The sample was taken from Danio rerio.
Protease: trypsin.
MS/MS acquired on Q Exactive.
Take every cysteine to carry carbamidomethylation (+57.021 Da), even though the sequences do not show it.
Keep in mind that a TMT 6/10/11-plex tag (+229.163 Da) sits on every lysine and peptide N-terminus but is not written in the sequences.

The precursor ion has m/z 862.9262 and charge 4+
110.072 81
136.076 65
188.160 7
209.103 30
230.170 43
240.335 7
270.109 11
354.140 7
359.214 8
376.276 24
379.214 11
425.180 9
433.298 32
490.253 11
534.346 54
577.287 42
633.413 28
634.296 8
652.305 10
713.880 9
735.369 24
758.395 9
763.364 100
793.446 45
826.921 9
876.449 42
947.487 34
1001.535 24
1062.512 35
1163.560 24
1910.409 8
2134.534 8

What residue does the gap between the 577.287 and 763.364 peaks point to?
The spacing of 186.077 matches tryptophan (W), whose residue mass is 186.079.

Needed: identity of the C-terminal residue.
Lysine, K.

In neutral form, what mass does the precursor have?
Applying (m/z − 1.00728) × 4 yields 3447.676 Da.

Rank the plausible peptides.
EMSWIADTYANTIAHTDINAHACVTGK
Assignment confidence: 0.99
Alternatives: none

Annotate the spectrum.
imm(H) 110.072
imm(Y) 136.076
internal AH 209.103
tag ion 230.170
internal HTD 354.140
b1 359.214
y1 376.276
internal AHTD 425.180
y2 433.298
b2 490.253
y3 534.346
b3 577.287
y4 633.413
a4 735.369
y12^2 758.395
b4 763.364
y5 793.446
y13^2 826.921
b5 876.449
b6 947.487
y7 1001.535
b7 1062.512
b8 1163.560

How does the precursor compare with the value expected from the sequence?
Calc. m/z 862.9312, error -5.8 ppm.

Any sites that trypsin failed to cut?
None were missed.

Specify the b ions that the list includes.
b1, b2, b3, b4, b5, b6, b7 and b8.

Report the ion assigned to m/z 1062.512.
The ion b7 accounts for m/z 1062.512: the first 7 residues (EMSWIAD), charge 1+.